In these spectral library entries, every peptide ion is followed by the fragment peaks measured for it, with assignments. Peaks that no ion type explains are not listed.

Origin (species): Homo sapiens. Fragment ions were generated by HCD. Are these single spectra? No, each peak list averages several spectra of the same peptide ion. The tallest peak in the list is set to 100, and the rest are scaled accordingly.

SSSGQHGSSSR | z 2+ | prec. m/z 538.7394
493.236 | 100 y(5)
630.292 | 77 y(6)
315.651 | 61 y(6)^2+
451.707 | 44 y(9)^2+
110.071 | 43 immonium H
408.190 | 25 y(8)^2+
529.734 | 24 precursor-18^2+
175.071 | 24 b(2)
147.076 | 21 a(2)
495.222 | 20 y(10)^2+
530.227 | 20 precursor-17^2+
902.402 | 19 y(9)
244.092 | 18 b(3)-18
175.118 | 17 y(1)
815.372 | 17 y(8)
443.193 | 16 y(9)-17^2+
436.216 | 15 y(4)
371.168 | 14 y(7)-17^2+
556.243 | 13 a(6)
101.071 | 12 immonium Q
442.701 | 11 y(9)-18^2+
486.217 | 11 y(10)-18^2+
758.353 | 11 y(7)
584.238 | 10 b(6)
370.673 | 10 y(7)-18^2+
273.119 | 9 internal-SGQ
301.113 | 8 b(4)-18
157.061 | 8 b(2)-18
486.712 | 8 y(10)-17^2+
84.045 | 8 immonium Q-17
195.087 | 7 internal-HG
399.677 | 6 y(8)-17^2+
885.374 | 6 y(9)-17
245.124 | 5 y(2)-17
Chance of being right: 99%